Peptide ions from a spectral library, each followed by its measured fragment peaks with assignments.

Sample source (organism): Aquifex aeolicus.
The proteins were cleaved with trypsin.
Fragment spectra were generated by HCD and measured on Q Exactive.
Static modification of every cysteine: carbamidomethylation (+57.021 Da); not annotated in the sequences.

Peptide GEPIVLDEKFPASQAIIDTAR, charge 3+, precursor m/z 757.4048
pic 159.076 intensité 11 <a2>, pic 171.112 intensité 6, pic 175.119 intensité 19 <y1>, pic 183.149 intensité 62 <internal PI-28>, pic 185.092 intensité 5, pic 185.165 intensité 5 <internal IV-28>,
pic 187.071 intensité 12 <b2>, pic 193.097 intensité 18, pic 197.129 intensité 5, pic 199.107 intensité 5 <internal EP-28>, pic 199.180 intensité 5, pic 200.139 intensité 6,
pic 201.123 intensité 9 <internal LD-28>, pic 211.144 intensité 57 <internal PI>, pic 213.159 intensité 7 <internal IV>, pic 215.139 intensité 7, pic 219.149 intensité 5, pic 221.092 intensité 13,
pic 225.122 intensité 7, pic 227.103 intensité 5 <internal EP>, pic 228.134 intensité 8, pic 229.118 intensité 8 <internal LD>, pic 234.123 intensité 6, pic 240.134 intensité 10,
pic 243.134 intensité 6, pic 249.159 intensité 7, pic 284.124 intensité 24 <b3>, pic 288.203 intensité 10, pic 298.140 intensité 6, pic 301.187 intensité 5,
pic 310.212 intensité 33 <internal PIV>, pic 324.193 intensité 8, pic 335.136 intensité 9, pic 347.203 intensité 20 <y3>, pic 358.161 intensité 5 <internal LDE>, pic 369.215 intensité 6 <a4>,
pic 391.194 intensité 9, pic 397.209 intensité 14 <b4>, pic 423.297 intensité 6 <internal PIVL>, pic 462.229 intensité 23 <y4>, pic 486.257 intensité 6 <internal LDEK>, pic 496.279 intensité 15 <b5>,
pic 504.276 intensité 12, pic 520.240 intensité 9 <internal DEKF>, pic 538.324 intensité 6 <internal PIVLD>, pic 571.809 intensité 12 <y11^2>, pic 575.314 intensité 40 <y5>, pic 577.270 intensité 6,
pic 585.331 intensité 7, pic 595.289 intensité 7, pic 603.349 intensité 18, pic 615.318 intensité 5, pic 633.326 intensité 14, pic 645.352 intensité 6 <y12^2>,
pic 688.402 intensité 27 <y6>, pic 695.387 intensité 6 <y19^3>, pic 695.716 intensité 11 <y19^3 M+1>, pic 698.883 intensité 6, pic 709.395 intensité 11 <y13^2>, pic 714.388 intensité 6,
pic 716.432 intensité 12, pic 730.375 intensité 10, pic 731.363 intensité 14, pic 732.391 intensité 14, pic 740.340 intensité 10, pic 759.434 intensité 35 <y7>,
pic 765.403 intensité 6 <y14-17^2>, pic 773.914 intensité 13 <y14^2>, pic 787.469 intensité 8, pic 811.460 intensité 6, pic 829.438 intensité 11, pic 831.432 intensité 16 <y15^2>,
pic 870.474 intensité 8 <y8-17>, pic 879.451 intensité 6 <y16-17^2>, pic 887.497 intensité 10 <y8>, pic 887.972 intensité 23 <y16^2>, pic 888.470 intensité 31 <y16^2 M+1>, pic 902.495 intensité 18,
pic 915.435 intensité 7, pic 929.000 intensité 5 <y17-17^2>, pic 937.501 intensité 29 <y17^2>, pic 938.004 intensité 37 <y17^2 M+1>, pic 942.531 intensité 13, pic 945.472 intensité 12,
pic 974.530 intensité 19 <y9>, pic 994.551 intensité 10, pic 1028.519 intensité 6 <y10-17>, pic 1031.531 intensité 22, pic 1042.569 intensité 8 <y19^2>, pic 1045.560 intensité 8 <y10>,
pic 1071.564 intensité 7, pic 1087.545 intensité 5, pic 1088.578 intensité 6, pic 1095.539 intensité 18, pic 1142.614 intensité 100 <y11>, pic 1178.605 intensité 12,
pic 1182.575 intensité 11, pic 1191.587 intensité 6, pic 1289.681 intensité 33 <y12>, pic 1292.667 intensité 5
Est. probability: 99%

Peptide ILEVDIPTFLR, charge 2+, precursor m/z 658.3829
pic 157.133 intensité 2, pic 159.091 intensité 2, pic 169.133 intensité 4, pic 171.112 intensité 3 <internal PT-28>, pic 175.119 intensité 14 <y1>, pic 183.113 intensité 4,
pic 183.149 intensité 11 <internal IP-28>, pic 185.128 intensité 2, pic 185.166 intensité 2, pic 187.107 intensité 2 <internal VD-28>, pic 197.128 intensité 5, pic 199.108 intensité 2 <internal PT>,
pic 199.180 intensité 69 <a2>, pic 201.124 intensité 11 <internal EV-28>, pic 207.113 intensité 3, pic 211.107 intensité 3 <internal EV-18>, pic 211.144 intensité 8 <internal IP>, pic 213.086 intensité 2,
pic 215.104 intensité 2 <internal VD>, pic 215.139 intensité 17 <internal LE-28>, pic 225.124 intensité 2 <internal LE-18>, pic 227.175 intensité 49 <b2>, pic 229.118 intensité 6 <internal EV>, pic 233.129 intensité 1,
pic 233.165 intensité 32, pic 243.134 intensité 26 <internal LE>, pic 243.157 intensité 2, pic 244.164 intensité 1, pic 245.076 intensité 1, pic 249.159 intensité 1,
pic 251.103 intensité 2, pic 258.109 intensité 2, pic 261.160 intensité 86, pic 274.187 intensité 2, pic 288.203 intensité 3 <y2>, pic 300.156 intensité 2,
pic 317.189 intensité 3 <y5^2>, pic 326.134 intensité 6 <internal EVD-18>, pic 326.171 intensité 3 <internal DIP>, pic 328.186 intensité 3 <internal VDI>, pic 328.222 intensité 2 <a3>, pic 329.223 intensité 3,
pic 342.203 intensité 6 <internal LEV>, pic 344.145 intensité 9 <internal EVD>, pic 346.177 intensité 1 <internal PTF>, pic 356.218 intensité 24 <b3>, pic 374.244 intensité 26, pic 387.272 intensité 6,
pic 398.242 intensité 2, pic 411.225 intensité 3, pic 414.235 intensité 11, pic 427.290 intensité 2 <a4>, pic 429.235 intensité 1, pic 435.273 intensité 2 <y3>,
pic 439.217 intensité 2, pic 441.196 intensité 2, pic 455.284 intensité 3 <b4>, pic 457.229 intensité 7 <internal LEVD>, pic 459.259 intensité 2 <internal IPTF>, pic 459.333 intensité 1,
pic 470.778 intensité 2, pic 478.293 intensité 3, pic 478.796 intensité 7, pic 487.331 intensité 2, pic 502.305 intensité 5, pic 535.844 intensité 2,
pic 536.322 intensité 2 <y4>, pic 540.265 intensité 2, pic 542.325 intensité 2, pic 570.312 intensité 8 <b5>, pic 584.326 intensité 2, pic 599.353 intensité 1,
pic 616.346 intensité 5 <y5-17>, pic 631.351 intensité 6, pic 633.371 intensité 83 <y5>, pic 708.357 intensité 2, pic 730.409 intensité 4, pic 744.446 intensité 3,
pic 745.451 intensité 7, pic 746.455 intensité 62 <y6>, pic 762.413 intensité 2, pic 810.445 intensité 3, pic 827.461 intensité 100, pic 858.540 intensité 1,
pic 859.531 intensité 4, pic 861.481 intensité 50 <y7>, pic 863.477 intensité 3, pic 940.546 intensité 17, pic 954.576 intensité 3, pic 955.584 intensité 10,
pic 956.585 intensité 22, pic 957.588 intensité 29, pic 960.550 intensité 38 <y8>, pic 977.512 intensité 1, pic 1053.629 intensité 18, pic 1070.671 intensité 2,
pic 1071.581 intensité 6 <y9-18>, pic 1089.593 intensité 73 <y9>, pic 1200.698 intensité 2, pic 1202.678 intensité 12 <y10>
Est. probability: 99%

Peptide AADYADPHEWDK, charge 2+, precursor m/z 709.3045
pic 159.077 intensité 1 <internal AD-28>, pic 186.123 intensité 3, pic 187.071 intensité 2 <internal AD>, pic 207.109 intensité 2, pic 235.121 intensité 9, pic 251.102 intensité 22 <internal DY-28>,
pic 258.108 intensité 46 <b3>, pic 261.123 intensité 2, pic 262.140 intensité 8 <y2>, pic 267.108 intensité 1 <internal HE>, pic 279.097 intensité 12 <internal DY>, pic 284.124 intensité 2 <internal ADP>,
pic 322.140 intensité 1, pic 329.145 intensité 2, pic 332.125 intensité 1, pic 350.134 intensité 16 <internal ADY>, pic 357.663 intensité 1, pic 360.117 intensité 1,
pic 364.161 intensité 8 <internal PHE>, pic 376.149 intensité 2, pic 393.177 intensité 13 <a4>, pic 403.161 intensité 2 <b4-18>, pic 406.190 intensité 8 <y6^2>, pic 419.194 intensité 2,
pic 421.172 intensité 10 <b4>, pic 446.204 intensité 1, pic 447.192 intensité 2, pic 448.219 intensité 11 <y3>, pic 449.166 intensité 1, pic 463.702 intensité 2 <y7^2>,
pic 464.211 intensité 3 <a5>, pic 465.162 intensité 4 <internal DYAD>, pic 479.189 intensité 2 <internal DPHE>, pic 492.209 intensité 4 <b5>, pic 499.221 intensité 4 <y8^2>, pic 522.244 intensité 1,
pic 536.201 intensité 3, pic 550.234 intensité 7, pic 559.254 intensité 4 <y4-18>, pic 568.217 intensité 2 <internal HEWD>, pic 577.262 intensité 13 <y4>, pic 580.754 intensité 8 <y9^2>,
pic 589.227 intensité 1 <b6-18>, pic 607.235 intensité 4 <b6>, pic 638.268 intensité 7 <y10^2>, pic 665.268 intensité 15 <y11-17^2>, pic 673.786 intensité 3 <y11^2>, pic 674.286 intensité 3 <y11^2 M+1>,
pic 683.277 intensité 3, pic 696.310 intensité 2 <y5-18>, pic 699.275 intensité 1, pic 700.294 intensité 1 <parent-18^2>, pic 713.288 intensité 1, pic 714.320 intensité 12 <y5>,
pic 724.305 intensité 1, pic 736.303 intensité 1, pic 780.295 intensité 1, pic 793.362 intensité 8 <y6-18>, pic 811.373 intensité 100 <y6>, pic 828.311 intensité 3,
pic 841.342 intensité 2 <b8>, pic 851.333 intensité 2, pic 899.361 intensité 1, pic 908.389 intensité 2 <y7-18>, pic 909.380 intensité 1 <y7-17>, pic 926.398 intensité 20 <y7>,
pic 970.391 intensité 4 <b9>, pic 979.425 intensité 1 <y8-18>, pic 997.436 intensité 28 <y8>, pic 1014.392 intensité 3, pic 1129.420 intensité 3, pic 1160.499 intensité 12 <y9>,
pic 1162.513 intensité 1, pic 1257.523 intensité 1 <y10-18>, pic 1258.517 intensité 1 <y10-18 M+1>, pic 1271.497 intensité 2 <b11>, pic 1275.529 intensité 15 <y10>
Est. probability: 99%